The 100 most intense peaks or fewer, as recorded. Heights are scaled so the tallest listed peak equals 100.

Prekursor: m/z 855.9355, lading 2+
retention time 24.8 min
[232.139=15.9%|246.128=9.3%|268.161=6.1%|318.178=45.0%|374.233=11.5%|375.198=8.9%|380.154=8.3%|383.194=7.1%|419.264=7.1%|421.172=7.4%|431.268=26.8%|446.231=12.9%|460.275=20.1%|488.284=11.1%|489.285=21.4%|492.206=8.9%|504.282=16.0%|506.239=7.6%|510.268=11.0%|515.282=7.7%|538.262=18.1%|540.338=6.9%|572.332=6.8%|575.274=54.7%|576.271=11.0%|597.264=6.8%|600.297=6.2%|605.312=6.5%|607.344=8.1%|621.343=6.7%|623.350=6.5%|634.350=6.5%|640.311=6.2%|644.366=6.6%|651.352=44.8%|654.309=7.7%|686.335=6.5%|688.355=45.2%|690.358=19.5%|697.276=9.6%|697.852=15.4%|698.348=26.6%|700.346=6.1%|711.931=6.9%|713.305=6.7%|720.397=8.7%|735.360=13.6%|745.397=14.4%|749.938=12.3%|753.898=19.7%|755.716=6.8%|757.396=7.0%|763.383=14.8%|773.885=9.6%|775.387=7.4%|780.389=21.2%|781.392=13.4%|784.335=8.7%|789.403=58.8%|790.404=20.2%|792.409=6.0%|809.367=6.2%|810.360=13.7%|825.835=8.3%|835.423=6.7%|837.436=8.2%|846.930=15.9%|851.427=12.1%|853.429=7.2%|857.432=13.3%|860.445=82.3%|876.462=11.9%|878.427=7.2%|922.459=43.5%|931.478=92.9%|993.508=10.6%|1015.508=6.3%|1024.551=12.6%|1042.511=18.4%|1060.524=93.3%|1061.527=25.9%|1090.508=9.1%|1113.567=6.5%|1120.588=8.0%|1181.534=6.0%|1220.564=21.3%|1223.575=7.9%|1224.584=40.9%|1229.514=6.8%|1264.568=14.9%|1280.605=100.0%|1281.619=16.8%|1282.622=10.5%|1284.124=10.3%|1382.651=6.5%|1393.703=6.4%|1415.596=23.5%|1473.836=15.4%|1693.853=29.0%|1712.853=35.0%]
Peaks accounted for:
| m/z | ion |
|---|---|
| 232.139 | y2 |
| 446.231 | y4 |
| 575.274 | y5 |
| 688.355 | y6 |
| 789.403 | y7 |
| 860.445 | y8 |
| 931.478 | y9 |
| 1060.524 | y10 |
| 1223.575 | y11 |
| 1280.605 | y12 |
| 1393.703 | y13 |
| 753.898 | y14²⁺ |
| 318.178 | b3 |
| 431.268 | b4 |
| 488.284 | b5 |
| 651.352 | b6 |
| 780.389 | b7 |
| 851.427 | b8 |
| 922.459 | b9 |
| 1042.511 | y10-H2O |
| 773.885 | y15-NH3²⁺ |
| 623.350 | a6 |
| 846.930 | p-H2O²⁺ |
| 421.172 | internal-GYEA |
| 781.392 | b7 M+1 |
| 790.404 | y7 M+1 |
| 1061.527 | y10 M+1 |
| 1281.619 | y12 M+1 |
| 1282.622 | y12 M+2 |
Match: FGLLGYEAATLEDVGR
Estimated probability: 99%
Modifications: none
Explained intensity: 54%
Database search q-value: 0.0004
Measured neutral mass: 1709.856 Da
Stretches of unproven order: F1-G2, D13-V14, G15-R16

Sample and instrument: Protein digestion was performed with trypsin. Instrument | timsTOF Pro.